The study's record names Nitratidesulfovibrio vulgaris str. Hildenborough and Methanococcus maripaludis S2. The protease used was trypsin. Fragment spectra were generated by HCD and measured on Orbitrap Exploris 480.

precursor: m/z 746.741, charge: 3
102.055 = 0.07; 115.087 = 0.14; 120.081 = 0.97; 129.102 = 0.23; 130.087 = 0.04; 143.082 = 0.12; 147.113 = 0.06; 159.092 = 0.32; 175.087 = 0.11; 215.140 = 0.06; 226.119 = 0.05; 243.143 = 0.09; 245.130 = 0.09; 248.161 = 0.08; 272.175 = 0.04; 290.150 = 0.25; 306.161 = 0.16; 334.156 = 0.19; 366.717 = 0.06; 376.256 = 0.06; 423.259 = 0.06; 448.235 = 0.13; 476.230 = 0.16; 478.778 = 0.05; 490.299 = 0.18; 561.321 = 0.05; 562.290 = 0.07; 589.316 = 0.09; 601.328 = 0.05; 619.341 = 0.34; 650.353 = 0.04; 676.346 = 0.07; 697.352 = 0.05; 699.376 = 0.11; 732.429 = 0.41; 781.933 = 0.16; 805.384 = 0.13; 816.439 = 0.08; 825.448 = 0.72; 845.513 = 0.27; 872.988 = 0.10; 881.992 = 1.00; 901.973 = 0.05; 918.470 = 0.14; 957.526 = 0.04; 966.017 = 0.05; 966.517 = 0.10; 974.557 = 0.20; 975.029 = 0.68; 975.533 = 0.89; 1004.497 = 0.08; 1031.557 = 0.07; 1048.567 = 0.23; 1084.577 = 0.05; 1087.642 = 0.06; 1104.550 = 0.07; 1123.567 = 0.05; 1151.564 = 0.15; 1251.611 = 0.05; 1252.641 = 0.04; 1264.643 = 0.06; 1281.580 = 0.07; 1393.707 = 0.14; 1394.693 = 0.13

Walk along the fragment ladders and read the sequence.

The neutral mass calculated from the precursor m/z 746.741 and charge 3+ is 2237.201 Da.

y ions, from the C-terminus, starting at water plus a proton (19.018):
y1 147.113: +128.095 = K
y2 248.161: +101.048 = T
y3 376.256: +128.095 = K
y4 490.299: +114.043 = N
y5 619.341: +129.042 = E
y6 732.429: +113.088 = L/I
y7 845.513: +113.084 = L/I
y8 974.557: +129.044 = E
y9 1087.642: +113.085 = L/I
Difference between MH+ and the last y ion: 1150.57 = an unread stretch

Here is the b series, read from the N-terminus and starting from a proton (1.007):
b2 143.082: +142.075 = maybe A + A
b3 290.150: +147.068 = F
b4 476.230: +186.080 = W
b5 589.316: +113.086 = L/I
b6 676.346: +87.030 = S
b 1004.497: +328.151 = an unread stretch
b 1151.564: +147.067 = F
b 1264.643: +113.079 = L/I

So far the sequence reads <142.075>FWLS<328.151>FLELLENKTK, with masses in place of the unread parts. I and L are not distinguished.

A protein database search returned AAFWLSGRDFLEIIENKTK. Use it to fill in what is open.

AA weighs 142.074, for the gap of 142.075.
GRD weighs 328.150, for the gap of 328.151.
Total: 2237.184 Da calculated, 2237.201 Da from the precursor.

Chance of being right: 99%
Fragment ions:
| m/z | ion |
|---|---|
| 881.992 | y15^2 |
| 120.081 | immonium F |
| 975.533 | y16^2 13C |
| 825.448 | y14^2 |
| 975.029 | y16^2 |
| 732.429 | y6 |
| 619.341 | y5 |
| 159.092 | immonium W |
| 845.513 | y7 |
| 290.150 | b3 |
| 129.102 | y1-18 |
| 1048.567 | y17^2 |
| 974.557 | y8 |
| 334.156 | int. FW |
| 490.299 | y4 |
| 476.230 | b4 |
| 781.933 | y13^2 |
| 306.161 | int. FW-28 |
| 1151.564 | b10 |
| 115.087 | a2 |
| 1393.707 | b12 |
| 448.235 | a4 |
| 143.082 | b2 |
| 699.376 | y17^3 |
| 966.517 | y16-17^2 |
| 872.988 | y15-18^2 |
| 589.316 | b5 |
| 248.161 | y2 |
| 1004.497 | b9 |
| 816.439 | y14-18^2 |
| 676.346 | b6 |
| 102.055 | immonium E |
| 1264.643 | b11 |
| 376.256 | y3 |
| 423.259 | y7^2 |
| 366.717 | y6^2 |
| 147.113 | y1 |
| 1087.642 | y9 |
| 478.778 | y8-18^2 |
| 966.017 | y16-18^2 |
| 697.352 | b12^2 |
| 561.321 | a5 |
| 601.328 | y5-18 |
| 1123.567 | a10 |
| 130.087 | y1-17 |
| 957.526 | y8-17 |
| 650.353 | y16^3 |